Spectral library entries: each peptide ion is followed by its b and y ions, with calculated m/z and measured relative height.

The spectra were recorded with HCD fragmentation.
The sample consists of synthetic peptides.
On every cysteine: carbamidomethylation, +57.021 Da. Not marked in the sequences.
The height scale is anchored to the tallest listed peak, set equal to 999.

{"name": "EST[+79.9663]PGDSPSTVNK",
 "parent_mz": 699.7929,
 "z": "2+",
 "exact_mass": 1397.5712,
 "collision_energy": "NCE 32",
 "Mz": [147.113, 217.082, 261.156, 323.182, 360.224, 398.096, 461.272, 501.249, 548.304, 645.357, 732.389, 847.416, 904.437, 1001.490],
 "intensity": [200, 80, 450, 30, 130, 210, 100, 769, 70, 569, 410, 310, 350, 999],
 "label": ["y1", "b2", "y2", "y6²⁺", "y3", "b3", "y4", "y10²⁺", "y5", "y6", "y7", "y8", "y9", "y10"]}

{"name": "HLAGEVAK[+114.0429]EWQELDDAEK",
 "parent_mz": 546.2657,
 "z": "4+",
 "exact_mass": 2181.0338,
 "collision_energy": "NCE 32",
 "Mz": [147.113, 251.150, 276.155, 304.164, 322.187, 345.669, 347.193, 379.209, 455.230, 462.219, 508.251, 525.272, 577.246, 607.320, 618.312, 678.357, 690.330, 752.849, 788.368, 803.405, 819.373, 920.495, 947.432, 1049.537, 1133.511, 1262.554],
 "intensity": [270, 390, 70, 80, 90, 30, 150, 200, 30, 220, 999, 30, 519, 519, 60, 440, 470, 100, 80, 30, 450, 50, 50, 70, 130, 80],
 "label": ["y1", "b2", "y2", "b6²⁺", "b3", "y6²⁺", "y3", "b4", "b11³⁺", "y4", "b5", "b9²⁺", "y5", "b6", "b10²⁺", "b7", "y6", "y11²⁺", "y12²⁺", "b13²⁺", "y7", "b8", "y8", "b9", "y9", "y10"]}

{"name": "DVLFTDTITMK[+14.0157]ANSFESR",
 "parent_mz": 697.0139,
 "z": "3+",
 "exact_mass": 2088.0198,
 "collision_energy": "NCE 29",
 "Mz": [215.103, 262.151, 328.187, 475.255, 542.266, 576.303, 592.790, 649.332, 699.856, 757.369, 807.893, 810.374, 881.427, 937.969, 952.485, 1083.525, 1184.573],
 "intensity": [430, 70, 190, 20, 20, 60, 110, 60, 140, 140, 739, 30, 999, 579, 30, 20, 30],
 "label": ["b2", "y2", "b3", "b4", "y9²⁺", "b5", "y10²⁺", "y11²⁺", "y12²⁺", "y13²⁺", "y14²⁺", "y7", "y15²⁺", "y16²⁺", "y8", "y9", "y10"]}

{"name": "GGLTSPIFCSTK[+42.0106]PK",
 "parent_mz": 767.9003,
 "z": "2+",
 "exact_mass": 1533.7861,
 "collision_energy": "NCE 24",
 "Mz": [228.134, 244.166, 329.182, 414.271, 416.214, 513.267, 515.319, 560.297, 602.351, 603.813, 626.351, 654.337, 710.879, 762.381, 773.419, 909.450, 933.450, 1022.534, 1119.587, 1206.619, 1291.635, 1307.666],
 "intensity": [70, 140, 120, 30, 140, 10, 20, 440, 50, 190, 30, 70, 20, 120, 20, 210, 20, 70, 999, 290, 40, 70],
 "label": ["b3", "y2", "b4", "y3", "b5", "b6", "y4", "y9²⁺", "y5", "y10²⁺", "b7", "y11²⁺", "y12²⁺", "y6", "b8", "y7", "b9", "y8", "y9", "y10", "b12", "y11"]}

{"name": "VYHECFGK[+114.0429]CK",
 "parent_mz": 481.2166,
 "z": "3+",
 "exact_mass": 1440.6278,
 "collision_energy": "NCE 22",
 "Mz": [147.113, 263.139, 303.655, 307.143, 377.189, 400.198, 457.205, 549.281, 568.253, 590.255, 606.303, 671.787, 689.271, 753.371, 836.340],
 "intensity": [80, 150, 150, 260, 110, 80, 110, 240, 100, 959, 629, 999, 320, 180, 90],
 "label": ["y1", "b2", "y4²⁺", "y2", "y5²⁺", "b3", "y6²⁺", "y3", "b8²⁺", "y8²⁺", "y4", "y9²⁺", "b5", "y5", "b6"]}